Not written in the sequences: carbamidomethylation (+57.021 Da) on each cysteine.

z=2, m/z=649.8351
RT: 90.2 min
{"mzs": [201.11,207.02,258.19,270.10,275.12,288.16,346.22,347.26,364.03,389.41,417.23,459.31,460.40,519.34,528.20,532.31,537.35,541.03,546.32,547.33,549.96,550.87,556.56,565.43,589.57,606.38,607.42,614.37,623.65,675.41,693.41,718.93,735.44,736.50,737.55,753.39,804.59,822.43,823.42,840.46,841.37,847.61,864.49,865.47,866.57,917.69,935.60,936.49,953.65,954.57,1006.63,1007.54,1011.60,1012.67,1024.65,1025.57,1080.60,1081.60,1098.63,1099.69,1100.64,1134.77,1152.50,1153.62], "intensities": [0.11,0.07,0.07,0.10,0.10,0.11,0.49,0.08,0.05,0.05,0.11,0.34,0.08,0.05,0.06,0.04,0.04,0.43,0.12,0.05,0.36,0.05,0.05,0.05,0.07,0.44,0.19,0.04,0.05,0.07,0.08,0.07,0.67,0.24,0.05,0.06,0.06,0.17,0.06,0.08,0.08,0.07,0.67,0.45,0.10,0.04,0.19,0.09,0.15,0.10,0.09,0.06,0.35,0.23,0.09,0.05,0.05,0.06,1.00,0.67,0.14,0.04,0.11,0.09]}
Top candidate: SLSFEEFLAQK
Assignment confidence: 0.99
Calculated mass: 1297.6554 Da; Precursor mass error: +0.2 ppm; Intensity explained: 75%; Bond coverage: 9 of 10; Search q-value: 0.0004; Protein: ABC transporter domain-containing protein (mhp451, Q600K4); Precursor neutral mass: 1297.656 Da; Order not fixed by the main ion series: S1-L2
Identified fragments: b(2) = 201.11 | y(2)-NH3 = 258.19 | b(3)-H2O = 270.10 | y(2) = 275.12 | b(3) = 288.16 | y(3) = 346.22 | b(4)-H2O = 417.23 | y(4) = 459.31 | y(4) M+1 = 460.40 | b(5)-H2O = 546.32 | b(5)-H2O M+1 = 547.33 | y(9)(2+) = 549.96 | y(5) = 606.38 | y(5) M+1 = 607.42 | b(6)-H2O = 675.41 | b(6) = 693.41 | y(6) = 735.44 | y(6) M+1 = 736.50 | b(7)-H2O = 822.43 | b(7)-H2O M+1 = 823.42 | b(7) = 840.46 | y(7) = 864.49 | y(7) M+1 = 865.47 | y(8) = 1011.60 | y(8) M+1 = 1012.67 | b(9) = 1024.65 | b(9) M+1 = 1025.57 | y(9)-H2O = 1080.60 | y(9)-NH3 = 1081.60 | y(9) = 1098.63 | y(9) M+1 = 1099.69 | b(10) = 1152.50 | b(10) M+1 = 1153.62

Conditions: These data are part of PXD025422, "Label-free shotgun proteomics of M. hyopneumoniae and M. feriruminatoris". The study's record names Mesomycoplasma hyopneumoniae 232 and Mycoplasma feriruminatoris. Conditions of this sample: strain: 232; material: cells; medium: Hayflick medium without glucose with 0.5% sodium pyruvate; time: 48 h growth. Protease: trypsin. Mass spectrometer: LTQ Orbitrap Velos. Fragmentation method: CID. Fragments were measured at unit resolution, so match them within 0.5 m/z.